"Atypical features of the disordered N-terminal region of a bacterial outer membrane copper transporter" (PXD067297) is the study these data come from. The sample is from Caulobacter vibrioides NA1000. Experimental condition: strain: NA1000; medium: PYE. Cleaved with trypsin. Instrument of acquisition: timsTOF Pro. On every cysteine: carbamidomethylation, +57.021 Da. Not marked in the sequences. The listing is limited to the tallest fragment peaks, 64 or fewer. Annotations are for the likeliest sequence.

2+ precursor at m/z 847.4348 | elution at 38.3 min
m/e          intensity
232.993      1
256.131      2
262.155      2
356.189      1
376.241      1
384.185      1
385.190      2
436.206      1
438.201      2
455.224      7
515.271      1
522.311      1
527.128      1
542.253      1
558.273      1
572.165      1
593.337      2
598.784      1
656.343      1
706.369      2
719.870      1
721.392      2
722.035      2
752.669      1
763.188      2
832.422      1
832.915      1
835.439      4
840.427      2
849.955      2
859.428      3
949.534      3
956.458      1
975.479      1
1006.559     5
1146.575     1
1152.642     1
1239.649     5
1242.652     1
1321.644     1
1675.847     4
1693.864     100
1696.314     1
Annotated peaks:
mz,ion
256.131,b3
262.155,y2
356.189,a4
384.185,b4
438.201,b5-17
455.224,b5
522.311,y4
542.253,b6
593.337,y5
719.870,y13^2
721.392,y6
835.439,y7
859.428,b9
956.458,b10-17
1239.649,y11
1693.864,p
Top candidate: PASQASFGINQAFLSR (prob. 0.99)
PTMs: none
Molecular formula: C75H116N22O23
Explained intensity: 75%
Cleavages seen: 9 of 15
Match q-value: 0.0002
Precursor neutral mass: 1692.855 Da